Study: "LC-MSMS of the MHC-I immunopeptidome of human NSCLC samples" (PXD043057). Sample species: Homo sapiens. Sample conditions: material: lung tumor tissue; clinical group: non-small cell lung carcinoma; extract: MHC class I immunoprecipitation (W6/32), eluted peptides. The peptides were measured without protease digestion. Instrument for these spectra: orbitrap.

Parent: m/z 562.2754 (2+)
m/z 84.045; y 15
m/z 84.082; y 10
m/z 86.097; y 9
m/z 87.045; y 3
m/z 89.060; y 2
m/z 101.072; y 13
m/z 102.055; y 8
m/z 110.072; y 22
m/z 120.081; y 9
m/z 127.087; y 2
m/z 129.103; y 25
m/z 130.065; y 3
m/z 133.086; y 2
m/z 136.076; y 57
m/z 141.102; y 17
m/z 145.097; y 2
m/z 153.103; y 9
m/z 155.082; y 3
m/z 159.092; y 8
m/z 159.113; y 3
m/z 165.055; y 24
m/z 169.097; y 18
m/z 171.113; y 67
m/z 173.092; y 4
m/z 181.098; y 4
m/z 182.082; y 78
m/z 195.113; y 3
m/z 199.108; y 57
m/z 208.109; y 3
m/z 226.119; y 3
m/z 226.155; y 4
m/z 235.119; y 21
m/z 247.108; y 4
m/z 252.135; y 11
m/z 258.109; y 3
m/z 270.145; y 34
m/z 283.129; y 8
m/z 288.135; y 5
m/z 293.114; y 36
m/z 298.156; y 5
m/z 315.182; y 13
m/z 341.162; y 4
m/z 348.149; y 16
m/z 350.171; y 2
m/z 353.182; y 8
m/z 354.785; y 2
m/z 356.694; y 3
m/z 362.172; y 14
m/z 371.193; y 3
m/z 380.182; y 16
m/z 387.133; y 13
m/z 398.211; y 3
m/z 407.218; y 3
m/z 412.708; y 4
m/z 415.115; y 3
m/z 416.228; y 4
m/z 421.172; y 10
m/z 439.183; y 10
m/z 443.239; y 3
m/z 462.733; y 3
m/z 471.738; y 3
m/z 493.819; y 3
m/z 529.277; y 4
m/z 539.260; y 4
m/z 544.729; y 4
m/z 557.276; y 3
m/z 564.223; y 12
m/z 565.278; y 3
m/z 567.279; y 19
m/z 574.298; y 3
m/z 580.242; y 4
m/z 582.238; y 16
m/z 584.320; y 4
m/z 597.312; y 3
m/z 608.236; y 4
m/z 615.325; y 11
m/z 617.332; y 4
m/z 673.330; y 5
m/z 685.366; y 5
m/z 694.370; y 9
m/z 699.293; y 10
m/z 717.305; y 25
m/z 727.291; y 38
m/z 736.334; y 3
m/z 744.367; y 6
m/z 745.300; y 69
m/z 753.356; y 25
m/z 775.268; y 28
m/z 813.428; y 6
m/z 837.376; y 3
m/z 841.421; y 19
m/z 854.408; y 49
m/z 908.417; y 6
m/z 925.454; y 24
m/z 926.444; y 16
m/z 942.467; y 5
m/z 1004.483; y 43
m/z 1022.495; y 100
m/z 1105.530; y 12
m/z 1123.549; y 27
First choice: TPATWKQEY
Confidence in the match: 99%
Elemental formula: C52H74N12O16
Calculated monoisotopic mass: 1122.5346 Da
Precursor mass error: +1.5 ppm
Bonds covered: 8 of 8
Taxon: Homo sapiens
Neutral mass: 1122.536 Da
Fragment annotation: imm. E-H2O 84.05 | imm. K-NH3 84.08 | imm. Q 101.07 | imm. E 102.06 | imm. Y 136.08 | int PA-CO 141.10 | int AT-CO 145.10 | int AT-H2O 155.08 | imm. W 159.09 | int PA 169.10 | a2 171.11 | int AT 173.09 | b2-H2O 181.10 | y1 182.08 | b2 199.11 | b3-H2O 252.14 | int QE 258.11 | b3 270.15 | int TW 288.14 | y2-H2O 293.11 | int WK 315.18 | b4-H2O 353.18 | b4 371.19 | b7-H2O(2+) 398.21 | b7(2+) 407.22 | int TWK 416.23 | y3-H2O 421.17 | y3 439.18 | int WKQ 443.24 | b8-H2O(2+) 462.73 | b8(2+) 471.74 | a5 529.28 | b5-H2O 539.26 | b5 557.28 | y4 567.28 | int PATWK 584.32 | b6 685.37 | y5-NH3 736.33 | y5 753.36 | b7 813.43 | y6-NH3 837.38 | y6 854.41 | y7-NH3 908.42 | b8 942.47 | y8-H2O 1004.48 | y8 1022.50 | precursor 1123.55